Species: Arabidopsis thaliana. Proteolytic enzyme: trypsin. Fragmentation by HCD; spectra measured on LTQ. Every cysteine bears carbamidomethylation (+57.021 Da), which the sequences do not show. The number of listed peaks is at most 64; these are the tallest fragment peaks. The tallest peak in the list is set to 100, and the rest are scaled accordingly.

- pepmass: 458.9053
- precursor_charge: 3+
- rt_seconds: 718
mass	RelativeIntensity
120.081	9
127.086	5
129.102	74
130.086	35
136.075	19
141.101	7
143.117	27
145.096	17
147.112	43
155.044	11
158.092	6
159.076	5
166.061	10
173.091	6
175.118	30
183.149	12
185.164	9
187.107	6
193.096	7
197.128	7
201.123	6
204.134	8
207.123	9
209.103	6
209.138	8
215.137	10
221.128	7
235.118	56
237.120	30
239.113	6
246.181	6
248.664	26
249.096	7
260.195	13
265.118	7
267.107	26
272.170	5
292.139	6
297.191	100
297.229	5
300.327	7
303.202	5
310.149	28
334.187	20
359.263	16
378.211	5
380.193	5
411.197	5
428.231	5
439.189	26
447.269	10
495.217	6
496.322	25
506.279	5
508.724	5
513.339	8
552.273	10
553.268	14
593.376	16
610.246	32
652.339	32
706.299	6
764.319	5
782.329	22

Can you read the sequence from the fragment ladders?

Given a precursor m/z of 458.9053 and a charge of 3+, the neutral mass equals 1373.694 Da.

y-ion series, C-terminus onward, starting at 19.018 (water plus a proton):
y1 147.112: +128.094 = K
y2 260.195: +113.083 = L/I
y3 359.263: +99.068 = V
y4 496.322: +137.059 = H
y5 593.376: +97.054 = P
From: last y ion; to: whole peptide (MH+); difference: 781.33 = residues left unassigned

b series | from N-terminus | start H+ (1.007):
b2 173.091: +172.084 = a gap that may be A + T (this step gives no order)
b3 310.149: +137.058 = H
b4 439.189: +129.040 = E
b5 552.273: +113.084 = L/I
b7 782.329: +230.056 = possibly D + D

Combined: <gap 172.084>HEL<gap 230.056>PHVLK. These steps give only the mass of each gap. L is written for L/I.

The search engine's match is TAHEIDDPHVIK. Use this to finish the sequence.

TA weighs 172.085, for the gap of 172.084.
DD weighs 230.054, for the gap of 230.056.
Its calculated mass is 1373.694 Da, and the precursor gives 1373.694.

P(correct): 99%
Peak identities:
m/z 129.102: y1-H2O
m/z 130.086: y1-NH3
m/z 145.096: a2
m/z 147.112: y1
m/z 173.091: b2
m/z 248.664: y4++
m/z 260.195: y2
m/z 292.139: b3-H2O
m/z 297.191: y5++
m/z 310.149: b3
m/z 334.187: internal PHV
m/z 359.263: y3
m/z 380.193: internal HEI
m/z 411.197: a4
m/z 439.189: b4
m/z 447.269: internal PHVI
m/z 495.217: internal HEID
m/z 496.322: y4
m/z 508.724: b9++
m/z 552.273: b5
m/z 593.376: y5
m/z 764.319: b7-H2O
m/z 782.329: b7